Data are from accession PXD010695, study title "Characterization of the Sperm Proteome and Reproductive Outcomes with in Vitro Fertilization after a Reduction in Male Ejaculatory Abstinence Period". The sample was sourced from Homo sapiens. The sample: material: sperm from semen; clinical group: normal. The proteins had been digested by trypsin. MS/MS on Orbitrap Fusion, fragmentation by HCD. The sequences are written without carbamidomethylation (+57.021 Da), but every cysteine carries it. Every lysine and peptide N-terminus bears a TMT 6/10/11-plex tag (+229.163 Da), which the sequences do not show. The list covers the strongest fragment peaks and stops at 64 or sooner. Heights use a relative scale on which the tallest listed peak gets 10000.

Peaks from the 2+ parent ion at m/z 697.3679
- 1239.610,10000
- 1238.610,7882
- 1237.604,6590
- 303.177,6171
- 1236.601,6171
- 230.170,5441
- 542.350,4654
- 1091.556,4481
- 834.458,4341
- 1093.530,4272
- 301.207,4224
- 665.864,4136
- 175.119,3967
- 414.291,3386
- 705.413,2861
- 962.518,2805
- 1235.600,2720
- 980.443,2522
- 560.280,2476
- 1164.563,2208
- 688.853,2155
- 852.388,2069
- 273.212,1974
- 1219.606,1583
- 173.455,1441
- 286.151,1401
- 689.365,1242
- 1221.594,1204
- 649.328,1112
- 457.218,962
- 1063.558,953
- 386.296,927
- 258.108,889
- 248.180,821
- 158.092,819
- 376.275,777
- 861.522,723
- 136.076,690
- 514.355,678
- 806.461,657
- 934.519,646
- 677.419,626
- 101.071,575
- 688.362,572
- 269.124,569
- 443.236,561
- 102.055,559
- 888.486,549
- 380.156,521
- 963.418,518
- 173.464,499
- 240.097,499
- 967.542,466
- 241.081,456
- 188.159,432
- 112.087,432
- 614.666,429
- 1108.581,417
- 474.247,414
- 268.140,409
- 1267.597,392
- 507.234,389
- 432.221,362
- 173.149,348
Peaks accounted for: imm(Q) 101.071, imm(E) 102.055, imm(R-NH3) 112.087, imm(Y) 136.076, y1-NH3 158.092, y1 175.119, intact tag 230.170, EQ-H2O internal 240.097, EQ internal 258.108, a1 273.212, y2-NH3 286.151, b1 301.207, y2 303.177, a2 386.296, b2 414.291, y3 432.221, a3 514.355, b3 542.350, y4 560.280, a4 677.419, p-H2O 2+ 688.362, p-NH3 2+ 688.853, b4 705.413, a5 806.461, b5 834.458, y6 852.388, a6 934.519, b6 962.518, y7-NH3 963.418, y7 980.443, a7 1063.558, b7 1091.556, y8 1093.530, b8 1219.606
Suggested sequence: ALQYEQEQR (prob. 99%)
Mods: only the fixed ones | Formula: C57[13C]4H97N16[15N]O20 | Calculated mass: 1392.7200 Da | Error: +0.9 ppm | Bond coverage: 8 of 8 | Protein match: Oxysterol-binding protein 2 (OSBP2, Q969R2) | Residues the ladder does not order: none